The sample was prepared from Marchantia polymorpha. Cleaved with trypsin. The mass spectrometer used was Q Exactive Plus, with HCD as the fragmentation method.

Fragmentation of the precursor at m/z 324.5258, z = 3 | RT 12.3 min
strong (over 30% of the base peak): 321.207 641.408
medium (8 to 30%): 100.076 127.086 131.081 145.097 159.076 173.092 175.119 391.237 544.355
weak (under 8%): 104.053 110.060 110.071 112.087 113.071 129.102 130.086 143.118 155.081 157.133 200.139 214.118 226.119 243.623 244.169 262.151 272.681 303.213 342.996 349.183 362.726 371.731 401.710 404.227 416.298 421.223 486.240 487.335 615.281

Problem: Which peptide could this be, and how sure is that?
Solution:
- ATGTPGAIKR: 99%

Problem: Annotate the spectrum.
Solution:
- 321.207: y6++
- 641.408: y6
- 544.355: y5
- 145.097: a2
- 175.119: y1
- 159.076: internal-TG
- 391.237: y8-H2O++
- 131.081: internal-TG-CO
- 173.092: b2
- 487.335: y4
- 155.081: b2-H2O
- 362.726: y7-H2O++
- 371.731: y7++
- 303.213: y2
- 272.681: y5++
- 416.298: y3
- 226.119: internal-PGA
- 112.087: immonium R-NH3
- 200.139: y3-NH3++
- 244.169: y4++

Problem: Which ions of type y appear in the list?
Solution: y1, y2, y3, y4, y5, y6 and y7.

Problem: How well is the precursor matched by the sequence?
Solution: We calculate m/z 324.5259, so the error is -0.4 ppm.